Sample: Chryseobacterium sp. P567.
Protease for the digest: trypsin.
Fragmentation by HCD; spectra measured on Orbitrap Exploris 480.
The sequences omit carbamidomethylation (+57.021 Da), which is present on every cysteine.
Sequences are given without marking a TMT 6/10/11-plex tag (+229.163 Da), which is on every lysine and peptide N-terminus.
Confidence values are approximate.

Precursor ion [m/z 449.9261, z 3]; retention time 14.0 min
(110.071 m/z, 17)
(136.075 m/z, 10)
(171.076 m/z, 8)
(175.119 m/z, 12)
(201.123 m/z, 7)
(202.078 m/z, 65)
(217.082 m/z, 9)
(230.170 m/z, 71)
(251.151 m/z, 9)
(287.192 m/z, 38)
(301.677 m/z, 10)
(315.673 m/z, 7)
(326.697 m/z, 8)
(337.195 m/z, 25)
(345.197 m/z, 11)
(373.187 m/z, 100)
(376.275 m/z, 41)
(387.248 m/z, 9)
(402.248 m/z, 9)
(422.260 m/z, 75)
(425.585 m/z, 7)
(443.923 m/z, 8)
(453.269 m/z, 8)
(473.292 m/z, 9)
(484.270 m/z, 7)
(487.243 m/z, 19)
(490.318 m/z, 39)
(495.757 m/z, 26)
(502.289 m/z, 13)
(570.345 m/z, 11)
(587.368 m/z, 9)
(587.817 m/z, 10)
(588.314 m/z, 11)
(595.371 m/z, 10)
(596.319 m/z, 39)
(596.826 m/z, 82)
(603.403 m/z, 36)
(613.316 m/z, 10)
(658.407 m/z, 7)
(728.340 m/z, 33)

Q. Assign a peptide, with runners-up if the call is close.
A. DREDLNK
Chance of being right: 99%
Other candidates: none in contention

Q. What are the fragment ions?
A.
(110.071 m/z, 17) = unknown
(136.075 m/z, 10) = unknown
(171.076 m/z, 8) = unknown
(175.119 m/z, 12) = unknown
(201.123 m/z, 7) = unknown
(202.078 m/z, 65) = unknown
(217.082 m/z, 9) = unknown
(230.170 m/z, 71) = cleaved tag
(251.151 m/z, 9) = b2++
(287.192 m/z, 38) = unknown
(301.677 m/z, 10) = unknown
(315.673 m/z, 7) = b3++
(326.697 m/z, 8) = unknown
(337.195 m/z, 25) = unknown
(345.197 m/z, 11) = b1
(373.187 m/z, 100) = b4++
(376.275 m/z, 41) = y1
(387.248 m/z, 9) = unknown
(402.248 m/z, 9) = unknown
(422.260 m/z, 75) = unknown
(425.585 m/z, 7) = unknown
(443.923 m/z, 8) = parent-H2O+++
(453.269 m/z, 8) = unknown
(473.292 m/z, 9) = y2-NH3
(484.270 m/z, 7) = b2-NH3
(487.243 m/z, 19) = unknown
(490.318 m/z, 39) = y2
(495.757 m/z, 26) = unknown
(502.289 m/z, 13) = y6++
(570.345 m/z, 11) = unknown
(587.368 m/z, 9) = unknown
(587.817 m/z, 10) = unknown
(588.314 m/z, 11) = unknown
(595.371 m/z, 10) = unknown
(596.319 m/z, 39) = unknown
(596.826 m/z, 82) = unknown
(603.403 m/z, 36) = y3
(613.316 m/z, 10) = b3-NH3
(658.407 m/z, 7) = unknown
(728.340 m/z, 33) = b4-NH3

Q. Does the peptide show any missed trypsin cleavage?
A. Yes; the enzyme missed 1, after R2.

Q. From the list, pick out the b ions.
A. b1, b2, b3 and b4.

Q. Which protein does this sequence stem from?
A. TonB-dependent siderophore receptor (EU348_12360, A0A411DNI3, Chryseobacterium indologenes), residues 347 to 353; number of other genes with the same peptide: 1.

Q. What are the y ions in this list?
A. y1, y2, y3 and y6.